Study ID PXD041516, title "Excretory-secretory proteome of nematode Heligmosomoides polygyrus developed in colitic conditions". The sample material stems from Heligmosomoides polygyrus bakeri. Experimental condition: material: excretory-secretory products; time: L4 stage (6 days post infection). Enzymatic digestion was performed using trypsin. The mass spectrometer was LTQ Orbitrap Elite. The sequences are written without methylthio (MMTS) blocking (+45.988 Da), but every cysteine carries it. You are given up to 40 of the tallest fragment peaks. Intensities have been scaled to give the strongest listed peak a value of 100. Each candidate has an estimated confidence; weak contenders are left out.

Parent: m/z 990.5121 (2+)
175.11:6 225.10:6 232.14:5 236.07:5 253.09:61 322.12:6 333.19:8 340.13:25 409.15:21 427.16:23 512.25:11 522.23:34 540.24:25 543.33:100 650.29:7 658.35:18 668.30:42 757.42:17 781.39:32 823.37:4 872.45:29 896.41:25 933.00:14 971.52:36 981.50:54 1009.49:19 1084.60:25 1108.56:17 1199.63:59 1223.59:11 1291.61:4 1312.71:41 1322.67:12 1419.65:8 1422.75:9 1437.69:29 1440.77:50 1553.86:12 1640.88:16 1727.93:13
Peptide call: DHSSIQIDIVDVDPITGR
Assignment confidence: 90%
Could also be: none found
Chemical formula: C84H138N24O31
Theoretical neutral mass: 1978.9960 Da
Mass error: +6.9 ppm
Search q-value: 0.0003
Protein: Derlin (HPBE_LOCUS22727, A0A3P8DQD8)
Location: 254-271
Neutral mass: 1979.010 Da
Peak assignments:
y2	232.14
y3	333.19
y5	543.33
y6	658.35
y7	757.42
y8	872.45
y9	971.52
y10	1084.60
y11	1199.63
y12	1312.71
y13	1440.77
y14	1553.86
y15	1640.88
y16	1727.93
y17(2+)	933.00
b2	253.09
b3	340.13
b4	427.16
b5	540.24
b6	668.30
b7	781.39
b8	896.41
b9	1009.49
b10	1108.56
b11	1223.59
b12	1322.67
b13	1437.69
y13-H2O	1422.75
b3-H2O	322.12
b4-H2O	409.15
b5-H2O	522.23
b6-H2O	650.29
a2	225.10
a5	512.25
parent-H2O(2+)	981.50